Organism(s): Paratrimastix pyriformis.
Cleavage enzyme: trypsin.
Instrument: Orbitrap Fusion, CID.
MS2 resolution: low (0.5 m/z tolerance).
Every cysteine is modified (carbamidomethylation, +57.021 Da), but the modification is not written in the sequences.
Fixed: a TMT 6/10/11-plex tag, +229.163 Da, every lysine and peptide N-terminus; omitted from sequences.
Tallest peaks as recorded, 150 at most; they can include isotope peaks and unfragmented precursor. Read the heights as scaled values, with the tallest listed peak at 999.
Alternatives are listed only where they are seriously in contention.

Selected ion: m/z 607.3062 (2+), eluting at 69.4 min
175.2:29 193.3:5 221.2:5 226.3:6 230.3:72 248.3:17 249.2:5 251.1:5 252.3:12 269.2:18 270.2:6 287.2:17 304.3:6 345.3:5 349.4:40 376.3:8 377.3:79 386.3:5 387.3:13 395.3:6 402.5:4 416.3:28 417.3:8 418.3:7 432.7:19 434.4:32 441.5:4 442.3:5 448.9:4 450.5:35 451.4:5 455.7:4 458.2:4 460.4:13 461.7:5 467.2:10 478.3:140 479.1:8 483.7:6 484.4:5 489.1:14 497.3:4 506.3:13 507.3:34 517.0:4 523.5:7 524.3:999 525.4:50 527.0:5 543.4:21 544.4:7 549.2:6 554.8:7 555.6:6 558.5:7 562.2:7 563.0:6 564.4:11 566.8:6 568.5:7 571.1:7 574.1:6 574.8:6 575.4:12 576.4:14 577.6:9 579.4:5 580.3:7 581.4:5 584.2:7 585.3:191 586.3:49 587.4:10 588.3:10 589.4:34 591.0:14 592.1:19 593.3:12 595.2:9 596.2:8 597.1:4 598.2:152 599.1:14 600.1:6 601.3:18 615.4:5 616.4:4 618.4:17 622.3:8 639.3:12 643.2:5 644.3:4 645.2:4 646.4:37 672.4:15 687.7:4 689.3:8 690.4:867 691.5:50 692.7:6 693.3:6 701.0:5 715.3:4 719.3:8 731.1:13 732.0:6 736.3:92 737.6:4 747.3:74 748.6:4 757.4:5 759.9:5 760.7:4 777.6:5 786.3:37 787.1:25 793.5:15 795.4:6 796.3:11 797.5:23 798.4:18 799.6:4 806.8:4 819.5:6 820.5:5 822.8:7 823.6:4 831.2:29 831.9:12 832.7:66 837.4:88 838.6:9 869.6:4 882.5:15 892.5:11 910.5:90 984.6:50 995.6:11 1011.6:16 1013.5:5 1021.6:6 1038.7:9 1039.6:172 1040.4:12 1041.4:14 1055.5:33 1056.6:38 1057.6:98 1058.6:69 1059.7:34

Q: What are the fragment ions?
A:
175.2  y1
524.3  y4
736.3  y6
837.4  y7
377.3  b1
478.3  b2
690.4  b4
747.3  b5
910.5  b6
1039.6  b7
507.3  y4-NH3
349.4  a1
598.2  prec-H2O++
479.1  b2 isotope
525.4  y4 isotope
691.5  b4 isotope
838.6  y7 isotope
1040.4  b7 isotope

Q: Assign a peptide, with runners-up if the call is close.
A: FTPDGYER (99%)